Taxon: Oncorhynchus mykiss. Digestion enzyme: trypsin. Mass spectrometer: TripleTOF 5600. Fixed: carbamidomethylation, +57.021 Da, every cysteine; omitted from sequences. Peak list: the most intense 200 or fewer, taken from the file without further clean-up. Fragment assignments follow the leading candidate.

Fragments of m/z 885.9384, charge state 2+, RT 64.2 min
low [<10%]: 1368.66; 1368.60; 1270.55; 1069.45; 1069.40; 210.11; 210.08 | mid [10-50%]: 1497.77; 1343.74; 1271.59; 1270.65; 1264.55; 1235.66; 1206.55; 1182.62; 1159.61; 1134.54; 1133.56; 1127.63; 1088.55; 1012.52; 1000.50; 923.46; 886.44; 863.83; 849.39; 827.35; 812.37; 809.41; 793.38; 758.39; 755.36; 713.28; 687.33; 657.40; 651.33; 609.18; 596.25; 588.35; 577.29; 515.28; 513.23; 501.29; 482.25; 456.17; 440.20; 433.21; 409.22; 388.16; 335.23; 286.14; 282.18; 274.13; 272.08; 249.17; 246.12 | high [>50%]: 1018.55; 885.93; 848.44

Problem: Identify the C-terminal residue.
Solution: R = arginine.

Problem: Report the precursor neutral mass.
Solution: 1769.862 Da, calculated as (m/z − 1.00728) × 2.

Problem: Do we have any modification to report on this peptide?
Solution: No, none.

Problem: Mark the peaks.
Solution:
  409.22 y3 +FSR
  848.44 y7
  1018.55 y9 +GL
  1497.77 y13
  388.16 b3 +SWN
  923.46 b8
  1133.56 b10 +PI
  755.36 b13++ +NDF
  1000.50 y9-H2O
  246.12 a2

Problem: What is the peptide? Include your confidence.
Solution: SWNIHDGLPINDFSR
Probability correct: 90%
Next best: none in contention

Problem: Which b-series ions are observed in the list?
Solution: b3, b8, b10 and b13.

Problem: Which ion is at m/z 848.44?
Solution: At m/z 848.44 the ion is y7, which denotes the last 7 residues (PINDFSR), charge 1+.

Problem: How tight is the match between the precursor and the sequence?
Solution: Compared with the calculated m/z (885.9315), the error amounts to +7.7 ppm.